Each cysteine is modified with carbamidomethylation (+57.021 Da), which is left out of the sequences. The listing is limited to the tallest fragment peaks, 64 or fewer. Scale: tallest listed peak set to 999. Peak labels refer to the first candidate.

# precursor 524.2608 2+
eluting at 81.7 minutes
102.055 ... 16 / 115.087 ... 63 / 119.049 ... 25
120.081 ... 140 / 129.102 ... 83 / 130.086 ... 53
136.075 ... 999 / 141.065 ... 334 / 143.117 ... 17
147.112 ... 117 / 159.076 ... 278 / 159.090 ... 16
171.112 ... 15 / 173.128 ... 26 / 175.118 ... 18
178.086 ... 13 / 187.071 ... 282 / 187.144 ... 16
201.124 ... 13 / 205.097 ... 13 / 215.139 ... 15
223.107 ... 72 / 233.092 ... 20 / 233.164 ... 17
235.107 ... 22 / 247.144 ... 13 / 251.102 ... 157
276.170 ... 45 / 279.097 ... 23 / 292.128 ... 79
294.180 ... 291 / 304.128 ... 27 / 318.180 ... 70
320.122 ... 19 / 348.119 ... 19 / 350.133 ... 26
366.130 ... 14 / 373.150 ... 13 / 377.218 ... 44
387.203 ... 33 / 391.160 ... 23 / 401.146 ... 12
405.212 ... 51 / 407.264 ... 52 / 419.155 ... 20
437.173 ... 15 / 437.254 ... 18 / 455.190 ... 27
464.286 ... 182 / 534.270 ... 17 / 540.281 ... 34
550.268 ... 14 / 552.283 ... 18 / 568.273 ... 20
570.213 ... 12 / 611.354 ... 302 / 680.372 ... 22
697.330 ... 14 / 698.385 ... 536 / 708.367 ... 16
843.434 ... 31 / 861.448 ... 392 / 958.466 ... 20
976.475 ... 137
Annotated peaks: y1 +K = 147.11; y2 +F = 294.18; y3 +L = 407.26; y4 +G = 464.29; y5 +F = 611.35; y6 +S = 698.39; y7 +Y = 861.45; y8 +D = 976.48; b2 +AD = 187.07; b3 +Y = 350.13; y1-H2O = 129.10; y1-NH3 = 130.09; y2-H2O = 276.17; y6-H2O = 680.37; y7-H2O = 843.43; y8-H2O = 958.47; b4-H2O = 419.16; a2 = 159.08; GL-CO internal = 143.12; GL internal = 171.11; FG internal = 205.10; YS-CO internal = 223.11; YS-H2O internal = 233.09; SF internal = 235.11; YS internal = 251.10; DY internal = 279.10; SFG internal = 292.13; FGL internal = 318.18; DYS-H2O internal = 348.12; DYS internal = 366.13; SFGL internal = 405.21; YSFG internal = 455.19; imm F = 120.08; imm Y = 136.08
Putative peptide: ADYSFGLFK
Match probability: 0.99
Mods: none; Formula: C51H70N10O14; Matched intensity: 83%; Stretches of unproven order: none

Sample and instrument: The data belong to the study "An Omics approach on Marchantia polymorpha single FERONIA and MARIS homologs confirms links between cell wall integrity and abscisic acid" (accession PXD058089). The specimen is from Marchantia polymorpha. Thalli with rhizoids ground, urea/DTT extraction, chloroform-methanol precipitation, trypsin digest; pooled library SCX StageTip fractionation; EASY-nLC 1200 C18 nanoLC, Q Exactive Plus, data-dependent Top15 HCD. Recorded for this sample: run type: fraction series; material: thallus with rhizoids; pooled conditions: Tak-1, Tak-2, Mpfer-1, Mpmri-1; extract: strong cation exchange fractionation; fraction: SCX fraction 8. Cleavage enzyme: trypsin. Note that the data were acquired on Q Exactive Plus with HCD fragmentation.